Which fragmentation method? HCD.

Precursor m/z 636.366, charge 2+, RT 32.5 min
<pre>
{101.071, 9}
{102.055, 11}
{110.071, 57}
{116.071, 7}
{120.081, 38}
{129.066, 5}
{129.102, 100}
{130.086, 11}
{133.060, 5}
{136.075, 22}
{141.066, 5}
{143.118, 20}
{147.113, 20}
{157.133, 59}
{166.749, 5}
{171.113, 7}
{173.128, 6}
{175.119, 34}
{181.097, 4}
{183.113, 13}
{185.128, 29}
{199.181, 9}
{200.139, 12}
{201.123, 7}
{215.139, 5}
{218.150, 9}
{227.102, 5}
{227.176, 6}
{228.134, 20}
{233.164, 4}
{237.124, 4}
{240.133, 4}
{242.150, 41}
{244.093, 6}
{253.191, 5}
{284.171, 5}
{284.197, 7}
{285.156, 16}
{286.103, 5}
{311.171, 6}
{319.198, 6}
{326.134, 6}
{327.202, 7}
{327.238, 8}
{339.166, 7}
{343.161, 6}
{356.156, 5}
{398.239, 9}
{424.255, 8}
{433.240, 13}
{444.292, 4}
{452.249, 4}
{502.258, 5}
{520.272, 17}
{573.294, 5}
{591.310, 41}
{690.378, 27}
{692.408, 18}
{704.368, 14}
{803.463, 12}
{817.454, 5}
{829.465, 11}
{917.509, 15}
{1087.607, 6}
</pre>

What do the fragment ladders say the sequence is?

The precursor ion at m/z 636.366 carries charge 2+, so its neutral mass is 1270.717 Da.

y series from the C-terminal end, starting value H2O + H+ (19.018):
y1 147.113: +128.095 = K
y2 218.150: +71.037 = A
y3 319.198: +101.048 = T
y(n) 433.240: +114.042 = tentatively N, or G + G
y(n) 520.272: +87.032 = S
y(n) 591.310: +71.038 = A
y(n) 690.378: +99.068 = V
y(n) 803.463: +113.085 = L/I
y(n) 917.509: +114.046 = N
y(n) 1087.607: +170.098 = maybe A + V, or G + L/I; order not shown
From the final y ion to the full peptide (MH+): 184.12 = maybe A + L/I; order not shown

Beginning at a proton (1.007), read the b ions from the N-terminus:
b2 185.128: +184.121 = maybe A + L/I; order not shown
b3 242.150: +57.022 = G

Across the two ladders, b 242.150 to the complement of y 917.509: 113.07 = L/I

The steps fix (184.121 Da)GLNLVAS(114.042 Da)TAK, where a mass stands for residues that they leave open. Leu and Ile weigh the same, so both are written L.

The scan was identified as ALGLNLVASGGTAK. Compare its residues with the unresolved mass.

184.121: AL, 184.121 by calculation
114.042: GG, 114.043 by calculation
Total: 1270.725 Da calculated, 1270.717 Da from the precursor.

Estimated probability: 99%
Ion assignments: {"y1-H2O": 129.102, "y1-NH3": 130.086, "y1": 147.113, "a2": 157.133, "b2": 185.128, "y2-H2O": 200.139, "y2-NH3": 201.123, "y2": 218.150, "b3": 242.150, "LGL internal": 284.197, "GLN internal": 285.156, "y3": 319.198, "NLV internal": 327.202, "LGLN internal": 398.239, "y5": 433.240, "b5-NH3": 452.249, "y6-H2O": 502.258, "y6": 520.272, "y7-H2O": 573.294, "y7": 591.310, "y8": 690.378, "y9": 803.463, "y10": 917.509, "y12": 1087.607}